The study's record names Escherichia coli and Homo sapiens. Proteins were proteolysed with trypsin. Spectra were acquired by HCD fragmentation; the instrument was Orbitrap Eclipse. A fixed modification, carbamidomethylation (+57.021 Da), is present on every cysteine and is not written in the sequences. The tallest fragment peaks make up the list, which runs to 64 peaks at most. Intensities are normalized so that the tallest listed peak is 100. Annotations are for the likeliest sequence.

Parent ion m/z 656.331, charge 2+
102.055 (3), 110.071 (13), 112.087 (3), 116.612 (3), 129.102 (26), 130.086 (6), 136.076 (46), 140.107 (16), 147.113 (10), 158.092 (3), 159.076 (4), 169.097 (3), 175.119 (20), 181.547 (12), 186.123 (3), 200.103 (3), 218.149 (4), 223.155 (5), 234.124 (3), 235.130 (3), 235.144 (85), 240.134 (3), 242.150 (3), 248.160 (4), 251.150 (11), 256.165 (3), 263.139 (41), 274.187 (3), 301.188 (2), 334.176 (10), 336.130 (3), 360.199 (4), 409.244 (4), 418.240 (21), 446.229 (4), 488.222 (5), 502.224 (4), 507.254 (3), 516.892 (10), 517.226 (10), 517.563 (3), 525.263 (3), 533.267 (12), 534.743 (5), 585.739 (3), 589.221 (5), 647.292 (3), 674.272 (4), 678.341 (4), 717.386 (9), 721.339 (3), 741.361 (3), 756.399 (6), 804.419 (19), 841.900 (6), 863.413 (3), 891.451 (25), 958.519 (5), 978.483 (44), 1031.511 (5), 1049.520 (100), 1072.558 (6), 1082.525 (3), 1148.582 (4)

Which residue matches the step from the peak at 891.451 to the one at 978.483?
Spacing 87.032 -> serine (S), residue mass 87.032.

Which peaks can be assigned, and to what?
175.119  y(1)
274.187  y(2)
418.240  y(4)
533.267  y(5)
717.386  y(6)
804.419  y(7)
891.451  y(8)
446.229  y(8) 2+
978.483  y(9)
1049.520  y(10)
525.263  y(10) 2+
1148.582  y(11)
263.139  b(2)
334.176  b(3)
158.092  y(1)-NH3
1031.511  y(10)-H2O
235.144  a(2)
159.076  int. AS
112.087  imm. R-NH3
136.076  imm. Y

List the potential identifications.
YVASSSK[Propionyl]DGSVR
Confidence: strong

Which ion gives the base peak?
The ion observed at m/z 1049.520 is y(10). It represents the last 10 residues (ASSSKDGSVR), charge 1+.

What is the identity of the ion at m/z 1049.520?
m/z 1049.520 is due to y(10), that is, the last 10 residues (ASSSKDGSVR), charge 1+.

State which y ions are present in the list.
y1, y2, y4, y5, y6, y7, y8, y9, y10 and y11.

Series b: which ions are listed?
b2 and b3.